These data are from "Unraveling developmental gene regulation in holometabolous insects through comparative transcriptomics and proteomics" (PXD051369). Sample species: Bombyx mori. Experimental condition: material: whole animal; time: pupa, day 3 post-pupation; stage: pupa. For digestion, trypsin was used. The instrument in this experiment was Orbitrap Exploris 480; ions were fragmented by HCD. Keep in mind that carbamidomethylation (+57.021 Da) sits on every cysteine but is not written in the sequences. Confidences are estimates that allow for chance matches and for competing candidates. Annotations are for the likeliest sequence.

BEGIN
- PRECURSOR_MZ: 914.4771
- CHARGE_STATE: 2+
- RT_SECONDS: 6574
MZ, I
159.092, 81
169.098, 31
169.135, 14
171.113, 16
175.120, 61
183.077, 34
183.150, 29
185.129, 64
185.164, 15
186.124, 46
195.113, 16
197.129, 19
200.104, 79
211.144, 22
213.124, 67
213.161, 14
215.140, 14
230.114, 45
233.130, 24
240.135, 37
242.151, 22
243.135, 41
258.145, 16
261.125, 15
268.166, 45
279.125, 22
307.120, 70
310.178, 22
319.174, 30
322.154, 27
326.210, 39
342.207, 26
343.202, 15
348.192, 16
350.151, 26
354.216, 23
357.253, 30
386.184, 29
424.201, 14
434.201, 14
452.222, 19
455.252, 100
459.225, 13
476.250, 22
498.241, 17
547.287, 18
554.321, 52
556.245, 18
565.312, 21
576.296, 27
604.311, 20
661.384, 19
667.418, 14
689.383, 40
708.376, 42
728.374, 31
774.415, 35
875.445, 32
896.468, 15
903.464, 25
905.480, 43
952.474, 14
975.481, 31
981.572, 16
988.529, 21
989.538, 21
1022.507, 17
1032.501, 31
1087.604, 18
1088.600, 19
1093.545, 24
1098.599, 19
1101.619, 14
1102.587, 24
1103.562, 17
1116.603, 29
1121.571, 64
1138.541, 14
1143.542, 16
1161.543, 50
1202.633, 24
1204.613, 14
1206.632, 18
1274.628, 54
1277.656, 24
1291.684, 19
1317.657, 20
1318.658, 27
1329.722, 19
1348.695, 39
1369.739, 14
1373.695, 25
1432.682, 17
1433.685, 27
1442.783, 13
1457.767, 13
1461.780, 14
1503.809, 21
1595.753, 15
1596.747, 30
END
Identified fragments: 348.19: y(3)+ | 476.25: y(4)+ | 604.31: y(5)+ | 774.42: y(7)+ | 903.46: y(8)+ | 1032.50: y(9)+ | 1161.54: y(10)+ | 1274.63: y(11)+ | 1373.70: y(12)+ | 213.12: b(2)+ | 326.21: b(3)+ | 455.25: b(4)+ | 554.32: b(5)+ | 459.23: y(4)-NH3+ | 1143.54: y(10)-H2O+ | 195.11: b(2)-H2O+ | 1093.55: b(10)-H2O+ | 1206.63: b(11)-H2O+ | 185.13: a(2)+ | 342.21: int VLE
Best candidate: [+42.0106]-AVLEVIEEEGLQQNSK - highly likely, 85%; anything else - less likely, 15%
PTMs: acetylation on the N-terminus; Molecular formula: C78H130N20O30; Mass error: +7.4 ppm; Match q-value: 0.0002; Protein's organism: Bombyx mori; Measured neutral mass: 1826.940 Da; Residues whose order the peaks leave open: A1-V2, G10-L11, N14-K16